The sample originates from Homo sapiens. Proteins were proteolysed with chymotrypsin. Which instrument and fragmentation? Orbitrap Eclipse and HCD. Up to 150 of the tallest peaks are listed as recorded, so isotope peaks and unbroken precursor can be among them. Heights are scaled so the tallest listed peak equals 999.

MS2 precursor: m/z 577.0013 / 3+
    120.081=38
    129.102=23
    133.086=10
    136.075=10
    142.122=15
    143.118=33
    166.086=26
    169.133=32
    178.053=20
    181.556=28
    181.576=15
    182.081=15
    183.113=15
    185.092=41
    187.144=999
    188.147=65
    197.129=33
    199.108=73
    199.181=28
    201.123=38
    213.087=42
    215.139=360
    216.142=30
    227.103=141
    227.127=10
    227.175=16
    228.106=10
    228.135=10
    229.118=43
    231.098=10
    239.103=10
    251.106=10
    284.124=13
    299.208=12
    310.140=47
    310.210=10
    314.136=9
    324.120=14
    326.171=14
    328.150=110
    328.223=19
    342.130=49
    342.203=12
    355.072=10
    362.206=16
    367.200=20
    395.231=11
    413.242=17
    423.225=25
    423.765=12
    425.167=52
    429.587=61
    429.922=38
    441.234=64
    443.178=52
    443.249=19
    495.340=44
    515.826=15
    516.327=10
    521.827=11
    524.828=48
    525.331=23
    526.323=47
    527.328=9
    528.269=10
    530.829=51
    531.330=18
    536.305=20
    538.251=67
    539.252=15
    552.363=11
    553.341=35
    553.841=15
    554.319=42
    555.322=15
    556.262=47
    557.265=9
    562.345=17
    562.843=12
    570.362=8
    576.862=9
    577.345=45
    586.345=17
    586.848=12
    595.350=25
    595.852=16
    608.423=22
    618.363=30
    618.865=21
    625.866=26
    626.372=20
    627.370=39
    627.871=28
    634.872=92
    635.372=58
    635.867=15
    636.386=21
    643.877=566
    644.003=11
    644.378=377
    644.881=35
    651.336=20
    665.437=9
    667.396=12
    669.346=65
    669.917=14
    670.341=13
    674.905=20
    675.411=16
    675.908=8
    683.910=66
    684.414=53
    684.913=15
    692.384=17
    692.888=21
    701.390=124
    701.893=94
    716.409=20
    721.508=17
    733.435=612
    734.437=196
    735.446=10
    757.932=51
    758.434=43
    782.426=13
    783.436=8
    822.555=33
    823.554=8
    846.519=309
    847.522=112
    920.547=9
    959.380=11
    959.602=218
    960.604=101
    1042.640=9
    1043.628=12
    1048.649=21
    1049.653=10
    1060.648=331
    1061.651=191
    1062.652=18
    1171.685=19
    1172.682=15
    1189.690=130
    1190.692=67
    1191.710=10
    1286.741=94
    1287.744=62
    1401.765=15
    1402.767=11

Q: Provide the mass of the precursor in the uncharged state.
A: A neutral mass of 1727.982 Da follows from (m/z − 1.00728) × 3.

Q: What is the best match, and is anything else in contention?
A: TLIDPETLLPRLKGY [high]

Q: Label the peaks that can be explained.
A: y1 (182.08) | y2 (239.10) | y3 (367.20) | y5 (636.39) | y6 (733.44) | y7 (846.52) | y7 2+ (423.77) | y8 (959.60) | y9 (1060.65) | y9 2+ (530.83) | y10 (1189.69) | y10 2+ (595.35) | y11 (1286.74) | y11 2+ (643.88) | y12 (1401.77) | y12 2+ (701.39) | y13 2+ (757.93) | b2 (215.14) | b3 (328.22) | b4 (443.25) | b6 (669.35) | y6-NH3 (716.41) | y9-H2O (1042.64) | y9-NH3 (1043.63) | y9-H2O 2+ (521.83) | y10-H2O (1171.69) | y10-H2O 2+ (586.35) | y11-H2O 2+ (634.87) | y12-H2O 2+ (692.38) | b2-H2O (197.13) | b3-H2O (310.21) | b6-H2O (651.34) | a2 (187.14) | internal DP-CO (185.09) | internal PE-CO (199.11) | internal LI-CO (199.18) | internal ID-CO (201.12) | internal DP (213.09) | internal PE (227.10) | internal LI (227.18) | internal ID (229.12) | internal ET (231.10) | internal LKG (299.21) | internal PET-H2O (310.14) | internal DPE-H2O (324.12) | internal IDP (326.17) | internal PET (328.15) | internal DPE (342.13) | internal LID (342.20) | internal PETL (441.23) | internal DPET (443.18) | internal PRLK (495.34) | internal PRLKG (552.36) | internal PETLL (554.32) | imm. Y (136.08) | a2 M+1 (188.15) | b2 M+1 (216.14) | internal PE M+1 (228.11) | y9 2+ M+1 (531.33) | internal PETLL M+1 (555.32) | y10-H2O 2+ M+1 (586.85) | y10 2+ M+1 (595.85) | y11-H2O 2+ M+1 (635.37) | y11 2+ M+1 (644.38) | y11 2+ M+2 (644.88) | y12-H2O 2+ M+1 (692.89) | y12 2+ M+1 (701.89) | y6 M+1 (734.44) | y6 M+2 (735.45) | y13 2+ M+1 (758.43) | y7 M+1 (847.52) | y8 M+1 (960.60) | y9 M+1 (1061.65) | y9 M+2 (1062.65) | y10-H2O M+1 (1172.68) | y10 M+1 (1190.69) | y11 M+1 (1287.74) | y12 M+1 (1402.77)